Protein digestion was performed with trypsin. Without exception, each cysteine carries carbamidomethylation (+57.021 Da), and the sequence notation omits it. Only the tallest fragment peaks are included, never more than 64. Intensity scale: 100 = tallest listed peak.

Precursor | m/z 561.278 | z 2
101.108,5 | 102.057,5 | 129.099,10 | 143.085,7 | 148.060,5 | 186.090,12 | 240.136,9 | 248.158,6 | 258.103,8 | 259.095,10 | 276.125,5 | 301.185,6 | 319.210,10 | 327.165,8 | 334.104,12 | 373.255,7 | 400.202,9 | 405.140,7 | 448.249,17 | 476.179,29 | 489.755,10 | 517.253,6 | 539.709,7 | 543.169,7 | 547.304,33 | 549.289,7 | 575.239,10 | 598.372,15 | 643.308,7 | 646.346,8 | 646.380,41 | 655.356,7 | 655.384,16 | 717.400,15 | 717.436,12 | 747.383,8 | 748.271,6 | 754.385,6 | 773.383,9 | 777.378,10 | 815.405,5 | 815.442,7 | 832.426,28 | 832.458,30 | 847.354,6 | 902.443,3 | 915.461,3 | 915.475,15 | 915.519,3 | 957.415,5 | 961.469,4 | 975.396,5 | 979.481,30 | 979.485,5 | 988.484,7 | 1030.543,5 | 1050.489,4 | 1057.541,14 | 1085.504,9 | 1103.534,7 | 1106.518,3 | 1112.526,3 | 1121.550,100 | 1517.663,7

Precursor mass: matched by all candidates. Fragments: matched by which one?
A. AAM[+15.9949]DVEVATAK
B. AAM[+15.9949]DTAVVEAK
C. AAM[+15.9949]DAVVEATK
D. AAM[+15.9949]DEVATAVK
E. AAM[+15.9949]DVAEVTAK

C. In terms of matched b and y ions, the counts are 4 for A, 4 for B, 9 for C, 4 for D and 6 for E.

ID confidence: 0.99
Marked peaks:
  101.108 imm(K)
  129.099 y1-H2O
  248.158 y2
  301.185 y3-H2O
  334.104 int(AM[+15.9949]D)
  405.140 b4
  476.179 b5
  517.253 y10-NH3++
  547.304 y5
  575.239 b6
  646.380 y6
  717.400 y7
  815.405 y8-NH3
  832.426 y8
  915.475 y9-CH4SO
  957.415 b10-H2O
  961.469 y9-H2O
  979.481 y9
  1050.489 y10